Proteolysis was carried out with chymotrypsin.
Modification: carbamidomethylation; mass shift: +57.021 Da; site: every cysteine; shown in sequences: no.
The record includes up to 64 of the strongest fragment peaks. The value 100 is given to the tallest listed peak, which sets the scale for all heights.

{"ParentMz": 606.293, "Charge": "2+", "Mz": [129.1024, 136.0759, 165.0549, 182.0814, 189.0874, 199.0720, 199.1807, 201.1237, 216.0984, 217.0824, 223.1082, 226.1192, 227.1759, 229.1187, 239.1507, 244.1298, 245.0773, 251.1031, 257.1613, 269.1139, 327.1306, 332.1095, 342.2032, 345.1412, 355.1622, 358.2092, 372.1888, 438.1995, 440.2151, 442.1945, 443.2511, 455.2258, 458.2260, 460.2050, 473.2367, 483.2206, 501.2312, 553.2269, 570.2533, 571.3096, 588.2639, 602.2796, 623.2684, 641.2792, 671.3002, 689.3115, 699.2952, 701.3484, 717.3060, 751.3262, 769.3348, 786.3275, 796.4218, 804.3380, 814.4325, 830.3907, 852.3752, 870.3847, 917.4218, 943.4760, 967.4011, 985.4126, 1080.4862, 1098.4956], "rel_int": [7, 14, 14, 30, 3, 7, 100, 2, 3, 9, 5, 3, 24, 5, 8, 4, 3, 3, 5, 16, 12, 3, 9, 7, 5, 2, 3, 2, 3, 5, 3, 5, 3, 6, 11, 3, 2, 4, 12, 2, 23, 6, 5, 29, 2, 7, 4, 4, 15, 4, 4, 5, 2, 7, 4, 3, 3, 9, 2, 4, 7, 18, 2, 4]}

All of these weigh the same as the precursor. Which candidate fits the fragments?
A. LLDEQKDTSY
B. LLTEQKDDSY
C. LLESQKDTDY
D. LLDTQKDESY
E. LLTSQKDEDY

Best fit: D
Matched b and y ions stand at 8 for A, 6 for B, 9 for C, 13 for D and 4 for E.

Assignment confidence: very high, 99%
Fragment annotation: {"136.0759": "imm(Y)", "182.0814": "y1", "189.0874": "int DT-28", "199.0720": "int DT-18", "199.1807": "a2", "201.1237": "int LD-28", "217.0824": "int DT", "227.1759": "b2", "229.1187": "int LD", "244.1298": "int KD", "245.0773": "int DE", "251.1031": "y2-18", "257.1613": "int QK", "269.1139": "y2", "327.1306": "int DTQ-18", "332.1095": "int DES", "342.2032": "b3", "345.1412": "int DTQ", "358.2092": "int TQK", "372.1888": "int QKD", "443.2511": "b4", "458.2260": "int LDTQ", "460.2050": "int KDES", "473.2367": "int DTQK", "501.2312": "int QKDE", "571.3096": "b5", "623.2684": "y5-18", "641.2792": "y5", "751.3262": "y6-18", "769.3348": "y6", "796.4218": "b7-18", "814.4325": "b7", "852.3752": "y7-18", "870.3847": "y7", "943.4760": "b8", "967.4011": "y8-18", "985.4126": "y8", "1080.4862": "y9-18", "1098.4956": "y9"}